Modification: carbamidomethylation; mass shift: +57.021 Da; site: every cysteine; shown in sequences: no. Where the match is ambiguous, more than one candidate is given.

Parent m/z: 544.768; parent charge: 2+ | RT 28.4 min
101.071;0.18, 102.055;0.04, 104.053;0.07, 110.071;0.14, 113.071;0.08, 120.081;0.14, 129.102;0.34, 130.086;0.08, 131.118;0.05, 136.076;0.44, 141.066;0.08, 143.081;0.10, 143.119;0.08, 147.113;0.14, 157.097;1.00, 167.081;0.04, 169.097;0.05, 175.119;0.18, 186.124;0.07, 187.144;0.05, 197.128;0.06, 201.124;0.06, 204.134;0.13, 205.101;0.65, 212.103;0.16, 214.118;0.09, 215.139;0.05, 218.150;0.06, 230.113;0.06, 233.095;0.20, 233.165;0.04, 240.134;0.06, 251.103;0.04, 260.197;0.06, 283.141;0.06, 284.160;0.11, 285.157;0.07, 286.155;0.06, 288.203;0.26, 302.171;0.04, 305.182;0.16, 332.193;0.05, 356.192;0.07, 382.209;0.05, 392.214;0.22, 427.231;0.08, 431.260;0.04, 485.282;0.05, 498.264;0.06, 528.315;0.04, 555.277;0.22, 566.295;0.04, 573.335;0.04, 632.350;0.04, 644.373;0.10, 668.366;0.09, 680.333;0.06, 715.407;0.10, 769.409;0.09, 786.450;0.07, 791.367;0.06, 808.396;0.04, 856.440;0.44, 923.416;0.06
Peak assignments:
104.053 imm. M
129.102 y_1-H2O
130.086 y_1-NH3
136.076 imm. Y
147.113 y_1
186.124 y_2-H2O
204.134 y_2
205.101 a_2
233.095 b_2
284.160 int STI-H2O
302.171 int STI
305.182 y_3
392.214 y_4
555.277 y_5
668.366 y_6
769.409 y_7
856.440 y_8
Candidates:
1) TMSTIYSTGK: firm, 99%
Formula: C46H77N11O17S; Monoisotopic mass: 1087.5220 Da; Explained intensity: 44%; Cleavages seen: 8 of 9; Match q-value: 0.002; Observed mass: 1087.521 Da

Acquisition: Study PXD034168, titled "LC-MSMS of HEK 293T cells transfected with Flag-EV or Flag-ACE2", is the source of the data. Sample: Homo sapiens. The sample: strain: HEK293T; material: cell lysate; genotype: Flag-ACE2 overexpression; treatment: bait: Flag-ACE2; extract: anti-FLAG M2 immunoprecipitation, whole gel lane. The protein sample was treated with trypsin for digestion. Fragmentation: HCD; instrument: Q Exactive HF.